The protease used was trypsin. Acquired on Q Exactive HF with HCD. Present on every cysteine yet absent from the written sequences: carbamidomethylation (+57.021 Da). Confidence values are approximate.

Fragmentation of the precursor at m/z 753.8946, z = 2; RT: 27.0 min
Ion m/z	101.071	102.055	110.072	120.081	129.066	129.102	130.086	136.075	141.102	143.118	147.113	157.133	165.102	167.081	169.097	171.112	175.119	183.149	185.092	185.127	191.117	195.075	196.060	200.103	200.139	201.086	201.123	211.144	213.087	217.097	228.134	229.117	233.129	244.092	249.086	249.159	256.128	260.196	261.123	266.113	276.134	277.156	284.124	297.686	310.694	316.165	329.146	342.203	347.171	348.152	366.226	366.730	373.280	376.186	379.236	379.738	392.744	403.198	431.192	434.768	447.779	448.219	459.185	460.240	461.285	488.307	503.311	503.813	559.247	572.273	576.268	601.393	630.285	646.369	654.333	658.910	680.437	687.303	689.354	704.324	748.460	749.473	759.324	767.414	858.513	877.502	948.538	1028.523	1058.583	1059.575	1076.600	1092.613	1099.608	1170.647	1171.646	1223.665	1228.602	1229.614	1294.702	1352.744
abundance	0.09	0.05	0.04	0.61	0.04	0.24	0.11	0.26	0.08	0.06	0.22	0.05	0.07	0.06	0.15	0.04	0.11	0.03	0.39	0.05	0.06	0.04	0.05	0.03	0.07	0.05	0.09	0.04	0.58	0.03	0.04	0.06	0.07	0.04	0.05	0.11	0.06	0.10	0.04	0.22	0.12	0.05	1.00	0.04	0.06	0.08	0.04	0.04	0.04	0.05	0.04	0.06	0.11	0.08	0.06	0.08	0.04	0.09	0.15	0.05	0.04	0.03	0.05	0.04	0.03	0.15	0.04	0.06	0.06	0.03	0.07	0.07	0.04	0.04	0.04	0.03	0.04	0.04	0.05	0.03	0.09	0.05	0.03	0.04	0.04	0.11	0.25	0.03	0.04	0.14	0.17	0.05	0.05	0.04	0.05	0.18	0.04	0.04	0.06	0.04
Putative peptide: DPAFQAEFIDLLK
Confidence: 0.99
Mods: none | Measured neutral mass: 1505.775 Da | Residues whose order the peaks leave open: D1-P2
Annotation: 101.071 immonium Q; 102.055 immonium E; 120.081 immonium F; 129.102 y1-H2O; 130.086 y1-NH3; 141.102 int(PA-CO); 147.113 y1; 169.097 int(PA); 185.092 a2; 195.075 b2-H2O; 200.103 int(QA); 201.086 int(AE); 201.123 int(ID-CO); 213.087 b2; 229.117 int(ID); 256.128 a3; 260.196 y2; 266.113 b3-H2O; 276.134 int(FQ); 284.124 b3; 316.165 int(PAF); 329.146 int(QAE); 342.203 int(IDL); 347.171 int(AFQ); 348.152 int(AEF); 373.280 y3; 376.186 int(FID); 403.198 a4; 431.192 b4; 488.307 y4; 559.247 b5; 601.393 y5; 630.285 b6; 748.460 y6; 759.324 b7; 877.502 y7; 948.538 y8; 1058.583 y9-H2O; 1059.575 y9-NH3; 1076.600 y9; 1223.665 y10; 1294.702 y11